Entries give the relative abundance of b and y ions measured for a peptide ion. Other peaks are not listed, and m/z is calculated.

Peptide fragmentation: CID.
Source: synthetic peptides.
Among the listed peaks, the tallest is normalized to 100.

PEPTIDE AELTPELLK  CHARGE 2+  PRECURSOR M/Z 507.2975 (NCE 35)
147.11 | 1 y1; 201.09 | 38 b2; 260.20 | 1 y2; 300.19 | 1 y5++;
314.17 | 15 b3; 350.72 | 1 y6++; 373.28 | 1 y3; 407.26 | 8 y7++;
415.22 | 25 b4; 471.78 | 2 y8++; 502.32 | 1 y4; 599.38 | 53 y5;
641.31 | 1 b6; 700.42 | 53 y6; 754.40 | 1 b7; 813.51 | 100 y7;
867.48 | 4 b8; 942.55 | 1 y8

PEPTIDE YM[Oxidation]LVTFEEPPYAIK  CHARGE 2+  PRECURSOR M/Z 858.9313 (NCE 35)
260.20 | 1 y2; 311.11 | 13 b2; 331.23 | 6 y3; 424.19 | 24 b3;
473.75 | 1 y8++; 494.30 | 1 y4; 523.26 | 23 b4; 591.35 | 3 y5;
597.81 | 1 y10++; 624.31 | 7 b5; 647.34 | 1 y11++; 688.40 | 87 y6;
703.88 | 1 y12++; 771.37 | 15 b6; 777.40 | 1 y13++; 817.45 | 30 y7;
900.42 | 10 b7; 946.49 | 37 y8; 1029.46 | 34 b8; 1093.56 | 37 y9;
1126.51 | 2 b9; 1194.60 | 100 y10; 1223.57 | 1 b10; 1293.67 | 21 y11;
1386.63 | 11 b11; 1406.76 | 28 y12; 1457.67 | 7 b12; 1553.79 | 1 y13;
1570.75 | 11 b13

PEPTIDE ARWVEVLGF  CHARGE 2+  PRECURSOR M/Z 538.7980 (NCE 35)
166.09 | 19 y1; 223.11 | 50 y2; 228.15 | 1 b2; 336.19 | 28 y3;
371.21 | 3 b6++; 414.22 | 2 b3; 427.75 | 21 b7++; 435.26 | 17 y4;
456.26 | 45 b8++; 503.28 | 1 y8++; 513.29 | 15 b4; 564.30 | 12 y5;
642.34 | 16 b5; 663.37 | 1 y6; 741.40 | 54 b6; 849.45 | 2 y7;
854.49 | 100 b7; 911.51 | 42 b8; 1005.55 | 1 y8

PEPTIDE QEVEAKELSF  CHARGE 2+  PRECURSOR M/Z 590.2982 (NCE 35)
166.09 | 4 y1; 253.12 | 93 y2; 258.11 | 27 b2; 312.17 | 20 y5++;
343.18 | 2 b6++; 347.69 | 1 y6++; 357.18 | 25 b3; 366.20 | 7 y3;
412.21 | 6 y7++; 461.75 | 40 y8++; 464.24 | 4 b8++; 486.22 | 15 b4;
495.24 | 13 y4; 507.76 | 86 b9++; 526.27 | 2 y9++; 557.26 | 16 b5;
623.34 | 89 y5; 685.35 | 4 b6; 694.38 | 100 y6; 814.39 | 4 b7;
823.42 | 75 y7; 922.49 | 61 y8; 927.48 | 40 b8; 1014.51 | 14 b9;
1051.53 | 2 y9

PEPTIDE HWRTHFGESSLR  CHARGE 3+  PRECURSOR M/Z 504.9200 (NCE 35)
175.12 | 3 y1; 188.12 | 1 y3++; 231.64 | 1 y4++; 240.63 | 1 b3++;
288.20 | 1 y2; 291.15 | 1 b4++; 296.16 | 3 y5++; 324.15 | 5 b2;
359.68 | 11 b5++; 375.24 | 1 y3; 398.20 | 4 y7++; 433.21 | 9 b6++;
461.73 | 3 b7++; 462.27 | 12 y4; 466.73 | 3 y8++; 480.25 | 2 b3;
517.26 | 1 y9++; 526.25 | 4 b8++; 569.76 | 1 b9++; 581.29 | 2 b4;
591.31 | 6 y5; 595.31 | 15 y10++; 613.28 | 2 b10++; 648.33 | 23 y6;
669.82 | 3 b11++; 688.35 | 100 y11++; 718.35 | 7 b5; 795.40 | 10 y7;
865.42 | 1 b6; 922.44 | 1 b7; 932.46 | 1 y8; 1033.51 | 1 y9;
1051.49 | 1 b8; 1138.52 | 1 b9